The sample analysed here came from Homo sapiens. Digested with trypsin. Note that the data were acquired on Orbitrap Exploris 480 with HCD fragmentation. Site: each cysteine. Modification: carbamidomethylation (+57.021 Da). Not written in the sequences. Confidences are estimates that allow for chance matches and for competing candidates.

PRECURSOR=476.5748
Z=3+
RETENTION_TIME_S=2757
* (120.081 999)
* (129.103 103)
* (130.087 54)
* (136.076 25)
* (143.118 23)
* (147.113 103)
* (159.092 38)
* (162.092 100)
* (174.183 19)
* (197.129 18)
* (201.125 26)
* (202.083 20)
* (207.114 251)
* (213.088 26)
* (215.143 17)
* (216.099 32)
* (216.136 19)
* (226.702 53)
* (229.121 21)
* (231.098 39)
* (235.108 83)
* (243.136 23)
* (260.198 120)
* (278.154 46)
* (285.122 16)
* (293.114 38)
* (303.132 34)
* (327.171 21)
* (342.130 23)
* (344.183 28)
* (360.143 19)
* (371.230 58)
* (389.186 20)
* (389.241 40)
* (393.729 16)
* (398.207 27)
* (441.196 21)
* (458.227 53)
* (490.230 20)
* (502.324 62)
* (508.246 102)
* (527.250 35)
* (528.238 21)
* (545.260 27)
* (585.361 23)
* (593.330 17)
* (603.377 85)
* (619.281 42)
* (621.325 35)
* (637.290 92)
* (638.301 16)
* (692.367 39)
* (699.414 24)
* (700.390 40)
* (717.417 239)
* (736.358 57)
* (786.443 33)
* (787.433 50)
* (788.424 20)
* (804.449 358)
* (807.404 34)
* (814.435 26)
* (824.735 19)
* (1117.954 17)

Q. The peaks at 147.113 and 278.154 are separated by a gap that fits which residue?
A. It works out to 131.041, which fits methionine (M) (residue mass 131.040).

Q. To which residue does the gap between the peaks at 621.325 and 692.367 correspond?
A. The gap amounts to 71.042; the matching residue is alanine (A) at residue mass 71.037.

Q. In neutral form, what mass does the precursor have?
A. The m/z less the proton mass (1.00728), all multiplied by 3, is 1426.703 Da.

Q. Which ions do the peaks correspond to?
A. {"147.113": "y1", "278.154": "y2", "637.290": "y5", "736.358": "y6", "807.404": "y7", "216.136": "b2", "508.246": "b4", "621.325": "b5", "692.367": "b6", "129.103": "y1-18", "130.087": "y1-17", "389.186": "y3-18", "619.281": "y5-18", "490.230": "b4-18", "593.330": "a5", "136.076": "Y immonium"}

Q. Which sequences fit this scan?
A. SKYEIAVETEMK
How sure: firm
Other candidates: none
Probable second peptide in the scan: FSNTLELK/2 at m/z 476.26, with b2 235.108, y2 260.198, y3 389.241, y4 502.324, y5 603.377, y6 717.417, y7 804.449